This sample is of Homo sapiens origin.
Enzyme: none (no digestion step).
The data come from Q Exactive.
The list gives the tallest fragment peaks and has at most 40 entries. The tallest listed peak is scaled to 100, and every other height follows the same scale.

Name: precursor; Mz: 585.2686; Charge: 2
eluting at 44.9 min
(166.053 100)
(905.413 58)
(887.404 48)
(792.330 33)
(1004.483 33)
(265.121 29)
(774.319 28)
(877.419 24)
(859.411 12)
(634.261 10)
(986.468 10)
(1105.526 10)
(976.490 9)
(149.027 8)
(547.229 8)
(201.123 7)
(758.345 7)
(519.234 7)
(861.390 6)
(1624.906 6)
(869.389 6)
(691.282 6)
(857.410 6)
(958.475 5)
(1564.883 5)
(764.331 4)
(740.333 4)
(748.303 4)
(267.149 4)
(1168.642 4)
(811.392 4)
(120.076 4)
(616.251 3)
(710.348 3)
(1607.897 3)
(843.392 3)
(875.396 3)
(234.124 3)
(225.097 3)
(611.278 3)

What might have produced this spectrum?
FFDHSGTLVM(+15.99)
Assignment confidence: 0.99

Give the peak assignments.
166.053 [y1], 905.413 [b8], 887.404 [b8-H2O], 792.330 [b7], 1004.483 [b9], 265.121 [y2], 774.319 [b7-H2O], 877.419 [a8], 634.261 [b5], 986.468 [b9-H2O], 976.490 [a9], 547.229 [b4], 201.123 [y2-CH4SO], 519.234 [a4], 691.282 [b6], 764.331 [a7], 267.149 [a2], 811.392 [y8-CH4SO], 616.251 [b5-H2O], 875.396 [y8], 225.097 [internal HS]

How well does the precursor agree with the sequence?
Referenced to the computed m/z of 585.2684, the error is +0.3 ppm.